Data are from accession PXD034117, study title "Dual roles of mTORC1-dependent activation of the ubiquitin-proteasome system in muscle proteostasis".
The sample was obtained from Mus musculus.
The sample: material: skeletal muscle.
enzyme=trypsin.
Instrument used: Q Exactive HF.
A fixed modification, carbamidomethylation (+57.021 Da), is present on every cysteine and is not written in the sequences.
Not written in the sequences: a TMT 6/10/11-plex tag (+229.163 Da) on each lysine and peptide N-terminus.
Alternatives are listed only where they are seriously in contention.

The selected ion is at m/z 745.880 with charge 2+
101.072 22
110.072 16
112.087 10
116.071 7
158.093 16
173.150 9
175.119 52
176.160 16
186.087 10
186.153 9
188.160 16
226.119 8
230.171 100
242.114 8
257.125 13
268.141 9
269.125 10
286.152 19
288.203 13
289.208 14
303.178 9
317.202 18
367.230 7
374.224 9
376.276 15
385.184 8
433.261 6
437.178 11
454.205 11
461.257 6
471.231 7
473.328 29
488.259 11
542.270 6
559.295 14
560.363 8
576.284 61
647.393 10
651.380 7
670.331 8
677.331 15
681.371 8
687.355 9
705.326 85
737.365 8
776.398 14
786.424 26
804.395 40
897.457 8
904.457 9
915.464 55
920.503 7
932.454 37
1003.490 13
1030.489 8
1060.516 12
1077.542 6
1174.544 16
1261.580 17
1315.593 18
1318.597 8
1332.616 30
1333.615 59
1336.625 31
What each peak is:
230.171: whole tag
705.326: b(5)
576.284: b(4)
915.464: y(8)
175.119: y(1)
804.395: b(6)
932.454: b(7)
786.424: y(7)
101.072: imm Q
286.152: y(2)-NH3
317.202: b(1)
158.093: y(1)-NH3
1174.544: y(11)
677.331: a(5)
776.398: a(6)
559.295: y(5)
289.208: a(1)
1003.490: b(8)
257.125: internal QQ
1060.516: b(9)
488.259: y(4)
186.087: internal GQ
112.087: imm R-NH3
904.457: a(7)
374.224: b(2)
303.178: y(2)
687.355: y(6)
737.365: parent-NH3^2
670.331: y(6)-NH3
1030.489: y(9)
385.184: internal QAGQ
897.457: y(8)-H2O
471.231: y(4)-NH3
542.270: y(5)-NH3
461.257: b(3)
433.261: a(3)
Call: SGSDEVQAGQQR
Reliability: firm, 99%
PTMs: only the fixed ones
Formula: C56[13C]4H100N19[15N]O24
Matched intensity: 66%
Bond coverage: 11 of 11
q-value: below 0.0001
Protein match: Complement C3 (C3, P01027)
Residues: 1571-1582
Protein's organism: Mus musculus
Neutral mass: 1489.745 Da